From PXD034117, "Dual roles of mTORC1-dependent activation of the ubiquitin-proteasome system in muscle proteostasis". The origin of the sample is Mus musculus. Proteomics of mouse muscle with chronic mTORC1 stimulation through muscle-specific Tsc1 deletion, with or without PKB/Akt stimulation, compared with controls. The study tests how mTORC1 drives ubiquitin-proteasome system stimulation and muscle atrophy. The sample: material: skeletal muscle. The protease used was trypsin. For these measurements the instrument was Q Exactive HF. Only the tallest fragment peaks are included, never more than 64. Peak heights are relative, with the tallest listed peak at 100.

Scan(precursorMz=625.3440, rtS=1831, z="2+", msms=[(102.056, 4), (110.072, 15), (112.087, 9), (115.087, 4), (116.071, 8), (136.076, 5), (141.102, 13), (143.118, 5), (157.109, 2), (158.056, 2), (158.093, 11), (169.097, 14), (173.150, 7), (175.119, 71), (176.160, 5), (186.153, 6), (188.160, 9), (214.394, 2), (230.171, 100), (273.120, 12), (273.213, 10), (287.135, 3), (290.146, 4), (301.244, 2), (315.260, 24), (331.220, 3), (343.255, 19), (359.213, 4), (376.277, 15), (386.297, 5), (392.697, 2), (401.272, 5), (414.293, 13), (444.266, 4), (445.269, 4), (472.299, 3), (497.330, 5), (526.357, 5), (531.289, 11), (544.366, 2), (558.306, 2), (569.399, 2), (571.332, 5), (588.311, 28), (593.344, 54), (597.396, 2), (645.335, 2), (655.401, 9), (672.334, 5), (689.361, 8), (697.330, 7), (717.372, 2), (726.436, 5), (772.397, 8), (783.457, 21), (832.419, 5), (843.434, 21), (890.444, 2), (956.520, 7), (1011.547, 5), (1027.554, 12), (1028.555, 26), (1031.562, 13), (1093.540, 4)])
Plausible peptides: {"(+229.16)-LAM(+15.99)TGAGIDR": 0.99}
Chemical formula: C49[13C]4H93N14[15N]O17S
Theoretical neutral mass: 1248.6699 Da
Precursor mass error: +2.8 ppm
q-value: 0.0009
Order not shown by the fragments: A6-I8
Peak labels: {"cleaved tag": 230.17, "y1": 175.12, "parent-CH4SO 2+": 593.34, "y6": 588.31, "a1": 315.26, "b7-CH4SO": 783.46, "y9-CH4SO": 843.43, "b1": 343.26, "b2": 414.29, "y2-NH3": 273.12, "y5": 531.29, "y1-NH3": 158.09, "Imm-R-NH3": 112.09, "b5-CH4SO": 655.40, "y8-CH4SO": 772.40, "y7": 689.36, "b3-CH4SO": 497.33, "y7-NH3": 672.33, "a2": 386.30, "b6-CH4SO": 726.44, "y2": 290.15, "internal TGAG": 287.14, "y1-H2O": 157.11}